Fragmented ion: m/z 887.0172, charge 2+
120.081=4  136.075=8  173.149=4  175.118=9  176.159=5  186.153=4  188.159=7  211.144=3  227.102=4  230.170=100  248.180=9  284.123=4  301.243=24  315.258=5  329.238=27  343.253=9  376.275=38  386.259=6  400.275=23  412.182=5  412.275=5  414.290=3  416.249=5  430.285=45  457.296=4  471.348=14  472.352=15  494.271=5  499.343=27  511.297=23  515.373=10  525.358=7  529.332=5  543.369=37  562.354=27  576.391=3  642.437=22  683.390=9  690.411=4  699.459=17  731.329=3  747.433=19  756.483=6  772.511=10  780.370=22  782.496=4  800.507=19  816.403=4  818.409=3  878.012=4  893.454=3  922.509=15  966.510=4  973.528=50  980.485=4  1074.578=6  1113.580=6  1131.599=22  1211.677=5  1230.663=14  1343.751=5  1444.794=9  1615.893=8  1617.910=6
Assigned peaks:
- internal-PE, 227.102
- whole tag, 230.170
- internal-PEG, 284.123
- a1, 301.243
- b1, 329.238
- y1, 376.275
- internal-PEGQ, 412.182
- b2-18, 412.275
- b2, 430.285
- a3, 515.373
- b3-18, 525.358
- b3, 543.369
- y2, 562.354
- b4, 642.437
- y3, 690.411
- b5, 699.459
- y4, 747.433
- a6, 772.511
- b6-18, 782.496
- b6, 800.507
- parent-18^2, 878.012
- y6, 973.528
- y7, 1074.578
- y8-18, 1113.580
- y8, 1131.599
- b10, 1211.677
- y9, 1230.663
- y10, 1343.751
- y11, 1444.794
Sequences that fit:
1) [TMT6plex]-VTIVGTPEGQWK[TMT6plex], 99%
PTMs: a TMT 6/10/11-plex tag on the N-terminus and a TMT 6/10/11-plex tag on K12; Chemical formula: C76[13C]8H135N17[15N]2O22; Monoisotopic mass: 1772.0238 Da; Precursor mass error: -2.2 ppm; Bonds covered: 10 of 11; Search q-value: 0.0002; From protein: IGF-II mRNA-binding protein, isoform L (Imp, M9NF14); Species: Drosophila melanogaster; Measured neutral mass: 1772.020 Da; Order not shown by the fragments: P7-E8

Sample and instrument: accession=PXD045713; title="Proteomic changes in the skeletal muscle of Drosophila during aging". Species of origin: Drosophila melanogaster. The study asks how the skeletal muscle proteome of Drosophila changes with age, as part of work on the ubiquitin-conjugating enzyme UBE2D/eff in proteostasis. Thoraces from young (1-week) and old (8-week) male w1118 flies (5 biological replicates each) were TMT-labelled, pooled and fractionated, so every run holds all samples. The sample: run type: fraction series; strain: w1118; material: thorax (skeletal muscle), male; mixed conditions: age 1 week and 8 weeks; fraction: 2. Enzyme used for proteolysis: trypsin. The instrument in this experiment was Orbitrap Fusion; ions were fragmented by HCD.